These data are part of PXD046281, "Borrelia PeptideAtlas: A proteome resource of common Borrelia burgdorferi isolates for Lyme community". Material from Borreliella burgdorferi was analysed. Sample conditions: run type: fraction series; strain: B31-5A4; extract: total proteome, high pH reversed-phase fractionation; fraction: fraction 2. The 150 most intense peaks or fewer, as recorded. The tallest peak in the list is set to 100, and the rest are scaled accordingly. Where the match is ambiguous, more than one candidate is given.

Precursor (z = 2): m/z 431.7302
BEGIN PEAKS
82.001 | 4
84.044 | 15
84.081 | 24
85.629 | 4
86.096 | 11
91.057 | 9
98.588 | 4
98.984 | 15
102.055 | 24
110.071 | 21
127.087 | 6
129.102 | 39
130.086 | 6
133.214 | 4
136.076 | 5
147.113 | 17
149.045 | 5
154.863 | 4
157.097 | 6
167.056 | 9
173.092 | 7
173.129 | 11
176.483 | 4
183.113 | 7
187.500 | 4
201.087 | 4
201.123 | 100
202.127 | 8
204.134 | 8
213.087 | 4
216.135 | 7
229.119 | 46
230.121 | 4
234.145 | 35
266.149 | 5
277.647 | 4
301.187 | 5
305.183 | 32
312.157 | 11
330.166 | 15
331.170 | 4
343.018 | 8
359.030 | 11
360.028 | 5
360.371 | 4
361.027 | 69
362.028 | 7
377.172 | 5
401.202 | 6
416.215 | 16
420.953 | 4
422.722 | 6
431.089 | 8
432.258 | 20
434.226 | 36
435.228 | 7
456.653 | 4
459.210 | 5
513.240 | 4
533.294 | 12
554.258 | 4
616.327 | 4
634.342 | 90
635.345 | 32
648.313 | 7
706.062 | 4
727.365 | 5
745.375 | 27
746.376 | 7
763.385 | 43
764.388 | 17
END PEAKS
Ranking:
- IN[Deamidated]SIEASK (99%)
PTMs: deamidation on N2
Elemental formula: C36H63N9O15
Explained intensity: 59%
Order not shown by the fragments: I1-N2, S3-I4
Peak labels: 147.11 y1 | 234.15 y2 | 305.18 y3 | 434.23 y4 | 634.34 y6 | 229.12 b2 | 129.10 y1-18 | 130.09 y1-17 | 216.14 y2-18 | 416.22 y4-18 | 616.33 y6-18 | 201.12 a2 | 422.72 parent-18(2+) | 173.09 internal-EA-28 | 201.09 internal-EA | 312.16 internal-SIE-18 | 330.17 internal-SIE | 401.20 internal-SIEA | 84.04 immonium E-18 | 84.08 immonium K-17 | 86.10 immonium L/I | 102.06 immonium E | 202.13 a2 iso1 | 230.12 b2 iso1 | 331.17 internal-SIE iso1 | 435.23 y4 iso1 | 635.35 y6 iso1